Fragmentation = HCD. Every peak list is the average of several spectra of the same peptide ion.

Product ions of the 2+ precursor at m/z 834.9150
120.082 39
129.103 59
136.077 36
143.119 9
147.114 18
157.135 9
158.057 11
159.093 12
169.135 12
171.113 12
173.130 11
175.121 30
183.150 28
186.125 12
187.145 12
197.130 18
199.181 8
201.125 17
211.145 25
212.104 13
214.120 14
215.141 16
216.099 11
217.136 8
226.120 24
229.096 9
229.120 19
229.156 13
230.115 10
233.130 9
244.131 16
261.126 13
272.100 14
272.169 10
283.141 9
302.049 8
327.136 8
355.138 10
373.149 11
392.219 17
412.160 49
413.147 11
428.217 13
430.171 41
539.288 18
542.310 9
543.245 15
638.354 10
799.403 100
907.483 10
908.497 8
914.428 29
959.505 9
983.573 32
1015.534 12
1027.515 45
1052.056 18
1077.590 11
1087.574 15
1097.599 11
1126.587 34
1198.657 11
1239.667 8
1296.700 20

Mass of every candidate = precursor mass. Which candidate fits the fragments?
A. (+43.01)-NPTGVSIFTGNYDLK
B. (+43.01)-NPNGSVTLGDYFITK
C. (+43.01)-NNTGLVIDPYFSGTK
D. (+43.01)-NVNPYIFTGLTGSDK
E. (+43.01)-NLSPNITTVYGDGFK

Final answer: C, (+43.01)-NNTGLVIDPYFSGTK. For the b and y ions, the match counts are 2 for A, 2 for B, 13 for C, 2 for D and 2 for E.

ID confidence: 99%
Matched peaks:
120.08	imm F
129.10	y1-H2O
136.08	imm Y
143.12	int(GL-CO)
147.11	y1
158.06	b1
171.11	int(GL)
201.13	int(ID-CO)
216.10	int(NT)
229.12	int(ID)
233.13	int(PY-CO)
261.13	int(PY)
272.10	b2
355.14	b3-H2O
373.15	b3
392.22	y4
412.16	b4-H2O
413.15	b4-NH3
430.17	b4
539.29	y5
799.40	y7
914.43	y8
1027.52	y9
1126.59	y10
1239.67	y11
1296.70	y12